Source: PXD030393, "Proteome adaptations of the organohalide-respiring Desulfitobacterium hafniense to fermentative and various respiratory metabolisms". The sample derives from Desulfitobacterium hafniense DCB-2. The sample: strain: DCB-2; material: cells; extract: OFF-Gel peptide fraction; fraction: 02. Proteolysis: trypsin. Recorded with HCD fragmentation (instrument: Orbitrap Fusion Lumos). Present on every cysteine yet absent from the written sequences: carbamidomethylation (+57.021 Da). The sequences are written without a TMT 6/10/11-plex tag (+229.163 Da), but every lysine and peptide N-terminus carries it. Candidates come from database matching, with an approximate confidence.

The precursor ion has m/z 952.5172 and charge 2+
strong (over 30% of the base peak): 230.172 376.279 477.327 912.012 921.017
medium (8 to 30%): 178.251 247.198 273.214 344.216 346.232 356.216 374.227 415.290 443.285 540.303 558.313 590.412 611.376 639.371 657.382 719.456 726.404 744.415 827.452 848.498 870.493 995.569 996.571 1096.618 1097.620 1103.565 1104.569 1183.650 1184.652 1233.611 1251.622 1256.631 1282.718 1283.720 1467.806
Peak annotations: [(230.172, "cleaved tag"), (376.279, "y1"), (477.327, "y2"), (540.303, "y7-NH3++"), (590.412, "y3"), (719.456, "y4"), (848.498, "y5"), (995.569, "y6"), (996.571, "y6 iso1"), (1096.618, "y7"), (1097.620, "y7 iso1"), (1183.650, "y8"), (1282.718, "y9")]
Putative peptide: QM[Dioxidation]TVSTFEEITK 0.90
Modified residues: dioxidation on M2 | Formula: C77[13C]8H140N16[15N]2O28S | Mass error: +9.7 ppm | Explained intensity: 44% | Bonds covered: 9 of 11 | Protein match: Large ribosomal subunit protein uL2 (rplB, B8G1W9) | Residues whose order the peaks leave open: Q1-T3